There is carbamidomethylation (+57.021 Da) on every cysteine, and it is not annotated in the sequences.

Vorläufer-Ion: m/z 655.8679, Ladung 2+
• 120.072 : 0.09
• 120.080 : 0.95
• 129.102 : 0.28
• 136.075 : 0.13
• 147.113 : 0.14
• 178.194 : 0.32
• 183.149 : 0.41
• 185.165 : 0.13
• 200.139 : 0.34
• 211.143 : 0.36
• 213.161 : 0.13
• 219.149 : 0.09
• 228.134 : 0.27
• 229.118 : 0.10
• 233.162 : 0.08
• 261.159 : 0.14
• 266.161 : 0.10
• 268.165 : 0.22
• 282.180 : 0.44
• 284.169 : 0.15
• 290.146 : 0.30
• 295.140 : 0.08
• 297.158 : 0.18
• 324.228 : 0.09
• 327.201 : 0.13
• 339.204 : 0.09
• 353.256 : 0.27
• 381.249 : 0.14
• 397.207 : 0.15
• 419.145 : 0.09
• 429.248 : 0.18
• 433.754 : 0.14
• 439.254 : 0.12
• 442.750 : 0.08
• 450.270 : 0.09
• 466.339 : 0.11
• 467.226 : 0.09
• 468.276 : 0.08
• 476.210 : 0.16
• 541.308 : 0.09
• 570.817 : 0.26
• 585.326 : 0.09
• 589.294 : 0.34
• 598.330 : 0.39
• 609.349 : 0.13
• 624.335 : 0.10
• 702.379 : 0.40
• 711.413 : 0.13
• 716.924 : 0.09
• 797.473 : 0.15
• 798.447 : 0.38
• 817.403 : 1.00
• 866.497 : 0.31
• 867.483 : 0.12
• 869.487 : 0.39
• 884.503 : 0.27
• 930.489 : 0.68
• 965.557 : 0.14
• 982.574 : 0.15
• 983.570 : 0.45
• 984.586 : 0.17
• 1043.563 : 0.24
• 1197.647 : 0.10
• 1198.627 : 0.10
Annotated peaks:
290.146: y2 +S[+27.9949]R
476.210: y4 +AD
589.294: y5 +L
702.379: y6 +I
817.403: y7 +D
930.489: y8 +L
1043.563: y9 +L
570.817: y10^2+ +P
1197.647: y11 +G
268.165: b3 +LGP
381.249: b4 +L
353.256: a4
324.228: int PLL
439.254: int PLLD
Best hit: LGPLLDILADS[+27.9949]R
Probability: 90%
Close rivals: -
Elemental formula: C58H99N15O19; Monoisotopic mass: 1309.7242 Da; Error: -2.2 ppm; Taxon: Homo sapiens; Residues whose order the peaks leave open: A9-D10, S11-R12

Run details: The sample derives from Homo sapiens. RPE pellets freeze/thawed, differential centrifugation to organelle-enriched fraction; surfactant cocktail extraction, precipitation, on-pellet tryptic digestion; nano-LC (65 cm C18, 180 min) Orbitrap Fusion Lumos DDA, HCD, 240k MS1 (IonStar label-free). Experimental condition: material: retinal pigment epithelium, organelle-enriched fraction; clinical group: no AMD (Minnesota Grading System stage 1). Proteins were proteolysed with trypsin. Spectra were acquired on Orbitrap Fusion Lumos.